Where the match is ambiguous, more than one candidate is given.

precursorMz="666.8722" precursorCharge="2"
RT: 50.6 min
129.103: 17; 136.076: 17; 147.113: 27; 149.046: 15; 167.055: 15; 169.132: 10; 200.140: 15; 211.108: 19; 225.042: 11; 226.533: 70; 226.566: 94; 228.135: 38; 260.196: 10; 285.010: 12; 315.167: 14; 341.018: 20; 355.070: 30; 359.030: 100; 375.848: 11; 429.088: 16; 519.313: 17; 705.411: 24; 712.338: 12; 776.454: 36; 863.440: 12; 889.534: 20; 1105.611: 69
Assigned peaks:
129.103	y(1)-18
147.113	y(1)
200.140	a(2)
211.108	b(2)-17
228.135	b(2)
260.196	y(2)
315.167	b(3)
519.313	y(5)
705.411	y(7)
776.454	y(8)
889.534	y(9)
1105.611	y(11)
What it could be:
  VQSELASVSTALK (confident, 99%)
Modifications: none
Calculated monoisotopic mass: 1331.7296 Da
Precursor mass error: +0.2 ppm
Share of listed intensity explained: 41%
Protein match: ATP synthase subunit 5, mitochondrial (FOMPIDRAFT_71519, S8E511)
Neutral mass: 1331.730 Da

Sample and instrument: Sample species: Fomitopsis pinicola. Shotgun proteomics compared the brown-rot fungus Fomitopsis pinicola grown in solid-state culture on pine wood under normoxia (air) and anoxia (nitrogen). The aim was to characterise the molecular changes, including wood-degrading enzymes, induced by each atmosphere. Proteolysis was carried out with trypsin. Instrument used: Orbitrap Exploris 480.